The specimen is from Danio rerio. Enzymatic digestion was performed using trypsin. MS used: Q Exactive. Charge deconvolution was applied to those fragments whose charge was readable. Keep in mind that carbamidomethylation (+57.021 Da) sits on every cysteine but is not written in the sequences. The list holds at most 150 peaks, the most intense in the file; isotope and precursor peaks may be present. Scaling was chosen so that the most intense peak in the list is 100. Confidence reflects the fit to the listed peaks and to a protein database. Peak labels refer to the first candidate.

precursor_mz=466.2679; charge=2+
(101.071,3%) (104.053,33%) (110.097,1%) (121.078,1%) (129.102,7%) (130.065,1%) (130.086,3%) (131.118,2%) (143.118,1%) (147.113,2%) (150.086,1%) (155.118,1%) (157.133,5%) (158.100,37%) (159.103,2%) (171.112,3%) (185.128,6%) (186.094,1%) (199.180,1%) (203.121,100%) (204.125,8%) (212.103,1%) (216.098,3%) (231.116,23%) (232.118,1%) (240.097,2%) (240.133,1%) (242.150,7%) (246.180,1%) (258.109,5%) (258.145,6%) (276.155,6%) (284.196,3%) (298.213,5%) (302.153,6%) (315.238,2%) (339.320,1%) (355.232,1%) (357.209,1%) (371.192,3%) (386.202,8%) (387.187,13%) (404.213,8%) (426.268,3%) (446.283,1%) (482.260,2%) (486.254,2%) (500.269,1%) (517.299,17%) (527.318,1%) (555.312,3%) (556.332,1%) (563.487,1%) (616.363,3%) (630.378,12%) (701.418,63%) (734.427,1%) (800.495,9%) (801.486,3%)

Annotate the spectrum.
101.071: immonium Q
104.053: immonium M
129.102: y1-18
130.086: y1-17
143.118: VA-28 internal
147.113: y1
157.133: AL-28 internal
171.112: VA internal
185.128: AL internal
203.121: a2
204.125: a2 iso1
231.116: b2
232.118: b2 iso1
240.097: QE-18 internal
242.150: LQ internal
258.109: QE internal
258.145: y2-18
276.155: y2
284.196: VAL internal
298.213: ALL internal
302.153: b3
355.232: LLQ internal
371.192: LQE internal
386.202: y3-18
387.187: y3-17
404.213: y3
426.268: ALLQ internal
500.269: y4-17
517.299: y4
630.378: y5
701.418: y6
800.495: y7

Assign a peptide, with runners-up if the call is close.
MVALLQEK (very high, 99%)

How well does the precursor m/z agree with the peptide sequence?
Computed m/z 466.2677, giving +0.4 ppm error.

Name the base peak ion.
The peak at m/z 203.121 is a2: the first 2 residues (MV), charge 1+, minus CO.

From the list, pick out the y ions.
y1, y2, y3, y4, y5, y6 and y7.

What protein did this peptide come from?
Myosin heavy chain, fast skeletal muscle (myhz1.3, B8A569), residues 879 to 886 (other genes whose proteins hold it: 5).